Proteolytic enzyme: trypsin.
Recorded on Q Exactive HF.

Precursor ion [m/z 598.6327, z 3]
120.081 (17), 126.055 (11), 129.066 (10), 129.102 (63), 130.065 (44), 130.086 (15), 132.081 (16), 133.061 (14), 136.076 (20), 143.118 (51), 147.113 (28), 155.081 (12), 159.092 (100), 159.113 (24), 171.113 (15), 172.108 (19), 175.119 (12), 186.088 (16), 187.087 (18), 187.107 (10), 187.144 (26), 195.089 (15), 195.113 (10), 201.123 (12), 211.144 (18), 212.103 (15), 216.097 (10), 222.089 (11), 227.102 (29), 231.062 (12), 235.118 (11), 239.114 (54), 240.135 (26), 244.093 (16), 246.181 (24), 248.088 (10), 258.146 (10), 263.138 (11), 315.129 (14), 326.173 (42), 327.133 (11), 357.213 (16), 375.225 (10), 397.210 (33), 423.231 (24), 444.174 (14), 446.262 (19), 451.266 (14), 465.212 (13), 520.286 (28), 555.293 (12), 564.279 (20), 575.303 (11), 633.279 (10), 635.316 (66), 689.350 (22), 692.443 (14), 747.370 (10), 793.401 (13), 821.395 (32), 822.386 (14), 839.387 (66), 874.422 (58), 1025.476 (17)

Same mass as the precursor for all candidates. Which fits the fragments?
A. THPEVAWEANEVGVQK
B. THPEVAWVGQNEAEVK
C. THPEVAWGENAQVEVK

B, peptide THPEVAWVGQNEAEVK. b and y ions matched in the spectrum: 6 for A, 12 for B and 8 for C.

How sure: 99%
Fragment annotation: y1-H2O (129.102); y1-NH3 (130.086); y1 (147.113); Imm-W (159.092); b2 (239.114); y2 (246.181); NEA internal (315.129); PEV internal (326.173); y3-H2O (357.213); y3 (375.225); PEVA internal (397.210); NEAE internal (444.174); y4 (446.262); b4 (465.212); b5 (564.279); y5 (575.303); b6 (635.316); y6 (689.350); a7 (793.401); b7 (821.395); y8 (874.422)